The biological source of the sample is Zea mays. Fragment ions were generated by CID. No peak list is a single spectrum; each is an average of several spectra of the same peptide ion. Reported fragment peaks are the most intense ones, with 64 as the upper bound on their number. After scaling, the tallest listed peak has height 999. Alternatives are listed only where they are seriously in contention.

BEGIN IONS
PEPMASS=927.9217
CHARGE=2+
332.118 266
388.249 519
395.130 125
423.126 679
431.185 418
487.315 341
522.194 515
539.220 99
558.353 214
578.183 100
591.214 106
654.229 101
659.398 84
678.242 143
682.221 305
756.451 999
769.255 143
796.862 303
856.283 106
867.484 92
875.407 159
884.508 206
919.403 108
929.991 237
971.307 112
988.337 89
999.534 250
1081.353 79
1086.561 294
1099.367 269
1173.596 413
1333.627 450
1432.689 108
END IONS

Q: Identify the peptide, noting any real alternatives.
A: DFC[+57.0215]VC[+57.0215]SSDQPTAVLQK 99%

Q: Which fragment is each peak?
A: y(7) 756.45; b(3) 423.13; y(3) 388.25; b(4) 522.19; y(12) 1333.63; y(11) 1173.60; y(4) 487.32; b(5) 682.22; y(14)^2+ 796.86; y(10) 1086.56; b(9) 1099.37; y(9) 999.53; y(5) 558.35; y(8) 884.51; b(6) 769.26; a(3) 395.13; b(8) 971.31; y(13) 1432.69; prec-NH3^2+ 919.40; b(7) 856.28; a(5) 654.23; y(8)-NH3 867.48; y(6) 659.40; b(9)-H2O 1081.35

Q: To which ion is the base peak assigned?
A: m/z 756.451 is assigned as y(7), that is, the last 7 residues (PTAVLQK), charge 1+.